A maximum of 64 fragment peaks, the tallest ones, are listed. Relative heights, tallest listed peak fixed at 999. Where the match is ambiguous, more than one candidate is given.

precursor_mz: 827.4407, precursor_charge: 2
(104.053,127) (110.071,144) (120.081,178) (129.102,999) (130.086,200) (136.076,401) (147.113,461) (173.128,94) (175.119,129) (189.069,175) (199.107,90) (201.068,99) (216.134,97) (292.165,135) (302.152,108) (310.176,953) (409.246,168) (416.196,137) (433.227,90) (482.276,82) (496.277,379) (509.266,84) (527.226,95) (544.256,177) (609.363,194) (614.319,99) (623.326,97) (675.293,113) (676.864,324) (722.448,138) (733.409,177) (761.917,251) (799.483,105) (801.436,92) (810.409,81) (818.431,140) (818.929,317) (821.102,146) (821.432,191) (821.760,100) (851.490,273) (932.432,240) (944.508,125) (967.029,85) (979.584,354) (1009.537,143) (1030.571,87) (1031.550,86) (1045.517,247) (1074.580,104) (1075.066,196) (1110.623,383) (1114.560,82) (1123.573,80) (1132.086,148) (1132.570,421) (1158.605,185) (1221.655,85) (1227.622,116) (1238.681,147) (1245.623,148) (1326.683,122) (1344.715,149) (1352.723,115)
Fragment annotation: M immonium at 104.053; y1-H2O+ at 129.102; y1-NH3+ at 130.086; Y immonium at 136.076; y1+ at 147.113; b2+ at 189.069; y2-H2O+ at 292.165; b3+ at 302.152; y2+ at 310.176; y3+ at 409.246; b4+ at 416.196; y4+ at 496.277; b5-NH3+ at 527.226; b5+ at 544.256; y5+ at 609.363; b11-H2O++ at 614.319; b11++ at 623.326; b6+ at 675.293; y11++ at 676.864; y6+ at 722.448; y12++ at 733.409; y13++ at 761.917; precursor-H2O++ at 818.431; precursor-NH3++ at 818.929; y7+ at 851.490; b8+ at 932.432; y8+ at 979.584; b9+ at 1045.517; y9+ at 1110.623; b10+ at 1158.605; y10-NH3+ at 1221.655; b11-H2O+ at 1227.622; y10+ at 1238.681; b11+ at 1245.623; b12-H2O+ at 1326.683; b12+ at 1344.715; y11+ at 1352.723
Top candidate: MGLNQMKEILSVYK
Match confidence: 0.99
Molecular formula: C73H124N18O21S2 | Monoisotopic mass: 1652.8630 Da | Precursor mass error: +2.3 ppm | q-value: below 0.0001 | Source protein: Uncharacterized protein (Amuc_0513, B2UNY1) | Position in protein: 157-170 | Taxon: Akkermansia muciniphila

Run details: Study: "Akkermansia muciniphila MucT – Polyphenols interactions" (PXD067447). Derived from Akkermansia muciniphila ATCC BAA-835. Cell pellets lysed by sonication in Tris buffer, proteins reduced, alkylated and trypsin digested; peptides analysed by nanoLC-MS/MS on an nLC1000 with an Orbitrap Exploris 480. The sample: strain: MucT (ATCC BAA-835); material: cells; medium: basal medium; treatment: vehicle control; time: 21 h. Enzyme: trypsin. Precursors were fragmented using HCD; instrument: Orbitrap Exploris 480.